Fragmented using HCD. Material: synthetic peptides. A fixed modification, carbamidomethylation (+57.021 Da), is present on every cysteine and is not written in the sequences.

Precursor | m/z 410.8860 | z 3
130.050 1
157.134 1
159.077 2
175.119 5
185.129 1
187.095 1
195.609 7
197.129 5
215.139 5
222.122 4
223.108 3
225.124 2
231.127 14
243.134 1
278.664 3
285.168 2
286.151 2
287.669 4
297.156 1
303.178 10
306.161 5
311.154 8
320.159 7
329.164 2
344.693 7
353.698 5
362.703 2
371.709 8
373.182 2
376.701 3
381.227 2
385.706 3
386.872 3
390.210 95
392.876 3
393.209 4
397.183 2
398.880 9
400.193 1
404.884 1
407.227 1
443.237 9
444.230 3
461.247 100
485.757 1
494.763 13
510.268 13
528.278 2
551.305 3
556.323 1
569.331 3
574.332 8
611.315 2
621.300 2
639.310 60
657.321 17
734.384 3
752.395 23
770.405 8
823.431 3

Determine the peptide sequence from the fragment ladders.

The 3+ precursor ion, m/z 410.8860, has neutral mass 1229.636 Da.

Series: y; read from: C-terminus; start: water plus a proton (19.018):
y1 175.119: +156.101 = R
y2 303.178: +128.059 = Q
y3 390.210: +87.032 = S
y4 461.247: +71.037 = A
y5 574.332: +113.085 = L/I
The whole peptide (MH+) lies 656.31 above the last y ion, matching a gap, left open

b fragments, read from the N-terminus, starting with one proton (1.007):
b2 243.134: +242.127 = maybe E + L/I, or K + N; order not shown
b4 528.278: +285.144 = maybe E + R, or V + W; order not shown
b5 657.321: +129.043 = E
b6 770.405: +113.084 = L/I

What the steps support is [242.127 Da][285.144 Da]ELASQR; they leave the rest open. Any L could be I.

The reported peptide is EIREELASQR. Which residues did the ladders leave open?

242.127 = EI (calculated 242.127)
285.144 = RE (calculated 285.144)
Calculated mass 1229.636 Da; observed 1229.636 Da.

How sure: 99%
Fragment ions: 175.119 y1, 303.178 y2, 390.210 y3, 195.609 y3^2, 461.247 y4, 231.127 y4^2, 574.332 y5, 287.669 y5^2, 494.763 y8^2, 551.305 y9^2, 243.134 b2, 528.278 b4, 657.321 b5, 329.164 b5^2, 770.405 b6, 385.706 b6^2, 285.168 y2-H2O, 286.151 y2-NH3, 373.182 y3-NH3, 187.095 y3-NH3^2, 443.237 y4-H2O, 222.122 y4-H2O^2, 556.323 y5-H2O, 278.664 y5-H2O^2, 485.757 y8-H2O^2, 225.124 b2-H2O, 381.227 b3-H2O, 510.268 b4-H2O, 639.310 b5-H2O, 320.159 b5-H2O^2, 752.395 b6-H2O, 376.701 b6-H2O^2, 823.431 b7-H2O, 215.139 a2, 404.884 p-H2O^3, 157.134 internal LA-CO, 159.077 internal AS, 185.129 internal LA